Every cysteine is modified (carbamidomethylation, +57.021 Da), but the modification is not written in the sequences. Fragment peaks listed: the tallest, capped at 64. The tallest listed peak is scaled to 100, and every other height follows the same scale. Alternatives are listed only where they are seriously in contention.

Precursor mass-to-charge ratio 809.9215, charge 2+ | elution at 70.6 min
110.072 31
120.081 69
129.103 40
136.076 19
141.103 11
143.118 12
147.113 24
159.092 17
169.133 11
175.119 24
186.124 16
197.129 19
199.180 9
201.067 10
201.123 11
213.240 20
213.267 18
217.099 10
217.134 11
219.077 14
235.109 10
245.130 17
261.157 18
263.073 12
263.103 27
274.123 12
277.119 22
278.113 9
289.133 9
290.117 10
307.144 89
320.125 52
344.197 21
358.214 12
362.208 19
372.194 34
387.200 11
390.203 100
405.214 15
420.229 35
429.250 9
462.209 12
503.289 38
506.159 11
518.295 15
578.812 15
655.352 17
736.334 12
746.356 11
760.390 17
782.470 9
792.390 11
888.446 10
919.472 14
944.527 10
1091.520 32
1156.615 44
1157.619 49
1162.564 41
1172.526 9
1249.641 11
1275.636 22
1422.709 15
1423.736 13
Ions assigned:
y1 +K: 147.113
y8: 919.472
y10 +GD: 1091.520
y11 +A: 1162.564
y12 +L: 1275.636
y13 +F: 1422.709
y14^2 +P: 760.390
b2 +VP: 197.129
b3 +F: 344.197
y1-H2O: 129.103
a2: 169.133
int(PFL): 358.214
int(PFLA): 429.250
imm(F): 120.081
Candidates:
1. VPFLAGDSDLDQLTK (confidence 99%)
Modified residues: none | Theoretical neutral mass: 1617.8250 Da | Mass error: +2.1 ppm | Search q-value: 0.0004 | Source protein: Cyclin-dependent kinase 7 (cdk7, Q2V6H0) | Location: 210-224 | Precursor neutral mass: 1617.828 Da | Stretches of unproven order: G6-D7, S8-T14

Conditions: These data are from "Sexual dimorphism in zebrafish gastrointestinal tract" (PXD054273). The biological source of the sample is Danio rerio. Experimental condition: material: gastrointestinal tract. Cleavage enzyme: trypsin. Acquired on Q Exactive HF with HCD.